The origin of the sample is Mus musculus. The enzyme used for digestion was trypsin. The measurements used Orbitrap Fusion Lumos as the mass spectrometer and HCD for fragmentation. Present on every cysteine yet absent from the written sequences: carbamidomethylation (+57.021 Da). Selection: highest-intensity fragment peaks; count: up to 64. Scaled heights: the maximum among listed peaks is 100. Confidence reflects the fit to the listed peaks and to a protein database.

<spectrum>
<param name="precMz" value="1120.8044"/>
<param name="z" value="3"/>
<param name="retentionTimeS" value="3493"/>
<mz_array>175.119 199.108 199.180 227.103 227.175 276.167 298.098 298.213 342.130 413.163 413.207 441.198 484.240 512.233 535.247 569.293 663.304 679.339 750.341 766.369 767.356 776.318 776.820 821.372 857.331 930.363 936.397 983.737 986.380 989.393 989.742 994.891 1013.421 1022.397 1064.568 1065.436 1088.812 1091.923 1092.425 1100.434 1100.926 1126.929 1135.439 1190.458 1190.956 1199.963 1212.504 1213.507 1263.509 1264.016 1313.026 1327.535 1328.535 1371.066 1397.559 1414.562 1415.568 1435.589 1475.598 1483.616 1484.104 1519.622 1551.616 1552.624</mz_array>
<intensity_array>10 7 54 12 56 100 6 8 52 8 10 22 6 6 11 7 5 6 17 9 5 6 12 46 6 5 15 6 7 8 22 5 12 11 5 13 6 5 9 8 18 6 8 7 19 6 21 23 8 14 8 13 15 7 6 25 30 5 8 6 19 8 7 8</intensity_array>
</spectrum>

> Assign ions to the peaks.
175.119 y1, 276.167 y2, 535.247 y5, 663.304 y6, 750.341 y7, 821.372 y8, 936.397 y9, 1065.436 y10, 1212.504 y11, 1327.535 y12, 1414.562 y13, 1551.616 y14, 776.318 y14++, 1100.434 y19++, 227.175 b2, 298.213 b3, 1397.559 y13-NH3, 1091.923 y19-NH3++, 199.180 a2, 199.108 internal-PE-CO, 227.103 internal-PE, 298.098 internal-CH, 342.130 internal-PED, 413.163 internal-APED, 441.198 internal-PEDV, 569.293 internal-PEDVK, 1092.425 y19-NH3++ isotope, 1213.507 y11 isotope, 1328.535 y12 isotope, 1415.568 y13 isotope, 1552.624 y14 isotope

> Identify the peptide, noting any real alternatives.
LLAPEDVKQS[Phospho]PDEFCHSDFEDASQGSDTR
Certainty: firm